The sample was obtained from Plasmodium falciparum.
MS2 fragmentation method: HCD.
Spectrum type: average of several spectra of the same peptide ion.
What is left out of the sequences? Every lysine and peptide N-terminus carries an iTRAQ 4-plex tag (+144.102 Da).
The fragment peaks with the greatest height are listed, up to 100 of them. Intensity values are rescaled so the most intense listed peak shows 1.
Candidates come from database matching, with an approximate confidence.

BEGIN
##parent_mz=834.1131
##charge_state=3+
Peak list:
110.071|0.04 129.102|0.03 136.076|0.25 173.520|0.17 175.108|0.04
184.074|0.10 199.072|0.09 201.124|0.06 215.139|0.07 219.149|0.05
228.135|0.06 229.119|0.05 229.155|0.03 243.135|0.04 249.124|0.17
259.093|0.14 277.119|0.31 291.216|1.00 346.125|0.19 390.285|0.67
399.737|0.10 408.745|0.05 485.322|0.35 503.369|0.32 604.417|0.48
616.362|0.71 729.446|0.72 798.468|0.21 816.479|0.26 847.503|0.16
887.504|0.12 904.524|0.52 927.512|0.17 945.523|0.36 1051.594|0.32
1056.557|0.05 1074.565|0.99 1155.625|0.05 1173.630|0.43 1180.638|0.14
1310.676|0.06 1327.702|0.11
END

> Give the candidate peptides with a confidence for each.
LLNMLSEEVFEFGNETLVK
Est. probability: 0.99
Alternative assignments: none found

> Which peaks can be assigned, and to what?
internal LS = 201.12, internal TL = 215.14, internal LN = 228.14, internal EV = 229.12, internal FE-CO = 249.12, internal EE = 259.09, internal FE = 277.12, y1 = 291.22, internal SEE = 346.13, y2 = 390.29, b3 = 485.32, y3 = 503.37, y4 = 604.42, b4 = 616.36, b5 = 729.45, b6-H2O = 798.47, b6 = 816.48, y6 = 847.50, y7-NH3 = 887.50, y7 = 904.52, b7-H2O = 927.51, b7 = 945.52, y8 = 1051.59, b8-H2O = 1056.56, b8 = 1074.57, b9-H2O = 1155.63, b9 = 1173.63, y9 = 1180.64, y10-NH3 = 1310.68, y10 = 1327.70

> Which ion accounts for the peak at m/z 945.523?
The ion observed at m/z 945.523 is b7. It represents the first 7 residues (LLNMLSE), charge 1+.